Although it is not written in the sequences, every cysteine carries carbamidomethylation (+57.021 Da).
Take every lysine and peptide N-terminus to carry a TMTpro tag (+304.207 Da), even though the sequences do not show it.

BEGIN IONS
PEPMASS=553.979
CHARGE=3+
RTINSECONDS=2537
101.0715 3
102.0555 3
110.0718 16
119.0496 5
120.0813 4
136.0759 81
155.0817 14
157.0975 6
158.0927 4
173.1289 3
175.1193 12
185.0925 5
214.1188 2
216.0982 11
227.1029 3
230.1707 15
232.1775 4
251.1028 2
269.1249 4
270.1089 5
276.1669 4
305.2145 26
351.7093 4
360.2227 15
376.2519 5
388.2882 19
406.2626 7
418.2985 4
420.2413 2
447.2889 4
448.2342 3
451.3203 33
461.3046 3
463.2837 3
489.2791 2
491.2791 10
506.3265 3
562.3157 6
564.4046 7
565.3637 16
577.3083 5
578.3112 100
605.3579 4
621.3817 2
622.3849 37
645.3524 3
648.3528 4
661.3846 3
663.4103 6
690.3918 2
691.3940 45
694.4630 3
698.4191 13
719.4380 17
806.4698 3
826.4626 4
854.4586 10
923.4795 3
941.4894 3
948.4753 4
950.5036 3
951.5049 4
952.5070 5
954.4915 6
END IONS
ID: TGDIYSPGNK - very high
Modified residues: only the fixed ones; Chemical formula: C61[13C]14H120N14[15N]4O23; Matched intensity: 67%; Backbone bonds with an ion: 9 of 9; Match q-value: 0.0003; Measured neutral mass: 1658.915 Da
Marked peaks: {"136.0759": "imm Y", "155.0817": "int. PG", "157.0975": "int. SP-CO", "185.0925": "int. SP", "251.1028": "int. YS", "269.1249": "int. PGN", "305.2145": "intact tag", "351.7093": "y4-NH3 2+", "360.2227": "y4 2+", "406.2626": "b1", "451.3203": "y1", "463.2837": "b2", "565.3637": "y2", "578.3112": "b3", "605.3579": "y3-NH3", "622.3849": "y3", "691.3940": "b4", "719.4380": "y4", "806.4698": "y5", "826.4626": "a5", "854.4586": "b5", "923.4795": "b6-H2O", "941.4894": "b6", "952.5070": "y6-NH3"}

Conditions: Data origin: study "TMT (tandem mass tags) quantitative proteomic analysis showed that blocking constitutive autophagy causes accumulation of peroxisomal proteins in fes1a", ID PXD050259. Species: Arabidopsis thaliana. Conditions of this sample: material: seedlings; medium: MS solid medium. The digesting enzyme was trypsin. These are HCD spectra acquired on Q Exactive HF.